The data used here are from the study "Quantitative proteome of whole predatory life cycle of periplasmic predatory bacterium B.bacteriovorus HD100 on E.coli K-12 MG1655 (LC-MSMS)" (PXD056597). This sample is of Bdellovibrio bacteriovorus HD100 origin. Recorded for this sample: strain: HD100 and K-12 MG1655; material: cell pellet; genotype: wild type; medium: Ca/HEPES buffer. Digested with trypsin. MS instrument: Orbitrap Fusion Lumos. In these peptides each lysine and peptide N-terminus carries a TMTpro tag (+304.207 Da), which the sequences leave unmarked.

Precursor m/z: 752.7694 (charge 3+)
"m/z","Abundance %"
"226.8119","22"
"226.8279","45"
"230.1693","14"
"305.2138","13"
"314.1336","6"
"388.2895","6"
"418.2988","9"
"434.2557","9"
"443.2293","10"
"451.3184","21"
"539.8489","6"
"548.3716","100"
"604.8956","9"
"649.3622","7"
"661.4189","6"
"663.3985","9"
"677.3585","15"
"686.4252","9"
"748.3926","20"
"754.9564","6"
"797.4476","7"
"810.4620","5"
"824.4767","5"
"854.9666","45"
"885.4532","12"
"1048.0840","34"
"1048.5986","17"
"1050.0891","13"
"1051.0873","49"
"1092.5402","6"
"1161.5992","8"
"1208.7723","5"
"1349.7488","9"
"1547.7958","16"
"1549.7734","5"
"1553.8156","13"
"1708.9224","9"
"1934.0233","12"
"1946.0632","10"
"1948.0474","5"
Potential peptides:
1. EGWAHYLKDPK (very strong)
PTMs: only the fixed ones
Chemical formula: C87[13C]21H165N19[15N]6O26
Monoisotopic mass: 2255.2884 Da
Precursor error: -0.9 ppm
Share of listed intensity explained: 52%
Backbone bonds with an ion: 9 of 10
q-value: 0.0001
Organism: Bdellovibrio bacteriovorus
Residues whose order the peaks leave open: G2-W3
Fragment ions:
whole tag: 305.2138
b1: 434.2557
b5++: 443.2293
y1: 451.3184
y2: 548.3716
y5++: 604.8956
a3: 649.3622
internal LKD: 661.4189
y3: 663.3985
b3: 677.3585
y6++: 686.4252
b4: 748.3926
y7++: 754.9564
b8++: 797.4476
internal YLKD: 824.4767
b9++: 854.9666
b5: 885.4532
b7: 1161.5992
y5: 1208.7723
b9: 1708.9224